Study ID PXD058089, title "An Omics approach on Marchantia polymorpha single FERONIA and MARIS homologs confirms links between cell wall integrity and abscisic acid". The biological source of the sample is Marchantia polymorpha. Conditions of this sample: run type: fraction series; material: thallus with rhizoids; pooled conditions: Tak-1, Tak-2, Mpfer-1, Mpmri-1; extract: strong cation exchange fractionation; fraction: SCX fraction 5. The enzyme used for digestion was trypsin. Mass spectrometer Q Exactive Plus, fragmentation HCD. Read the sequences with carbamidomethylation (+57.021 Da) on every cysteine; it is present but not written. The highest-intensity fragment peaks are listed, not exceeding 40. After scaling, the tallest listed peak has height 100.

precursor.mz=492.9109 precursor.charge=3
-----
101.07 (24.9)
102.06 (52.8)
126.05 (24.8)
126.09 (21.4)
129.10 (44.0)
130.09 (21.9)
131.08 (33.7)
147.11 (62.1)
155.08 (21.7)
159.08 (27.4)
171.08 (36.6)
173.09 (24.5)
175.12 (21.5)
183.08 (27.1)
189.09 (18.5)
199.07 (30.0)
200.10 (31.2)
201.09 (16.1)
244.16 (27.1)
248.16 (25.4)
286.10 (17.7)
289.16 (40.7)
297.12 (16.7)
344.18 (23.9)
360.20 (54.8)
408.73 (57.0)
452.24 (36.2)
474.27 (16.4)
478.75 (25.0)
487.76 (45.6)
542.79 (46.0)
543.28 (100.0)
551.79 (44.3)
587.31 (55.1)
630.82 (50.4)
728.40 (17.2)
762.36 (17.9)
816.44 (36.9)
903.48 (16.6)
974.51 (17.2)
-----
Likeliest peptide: ESSAQASPKDEVTK
How sure: 0.99
Modifications: none; Molecular formula: C60H101N17O26; Theoretical neutral mass: 1475.7104 Da; Precursor mass error: +0.3 ppm; Cleavages seen: 9 of 13; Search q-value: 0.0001
What each peak is: {"immonium Q": 101.07, "a1": 102.06, "y1-H2O": 129.10, "y1-NH3": 130.09, "int(SA-CO)": 131.08, "y1": 147.11, "int(SA)": 159.08, "a2": 189.09, "b2-H2O": 199.07, "int(AQ)": 200.10, "y2": 248.16, "b3-H2O": 286.10, "y6²⁺": 360.20, "y7²⁺": 408.73, "y8²⁺": 452.24, "y9-H2O²⁺": 478.75, "y9²⁺": 487.76, "y10-H2O²⁺": 542.79, "y10-NH3²⁺": 543.28, "y10²⁺": 551.79, "y11²⁺": 587.31, "y12²⁺": 630.82, "y7": 816.44, "y8": 903.48, "y9": 974.51}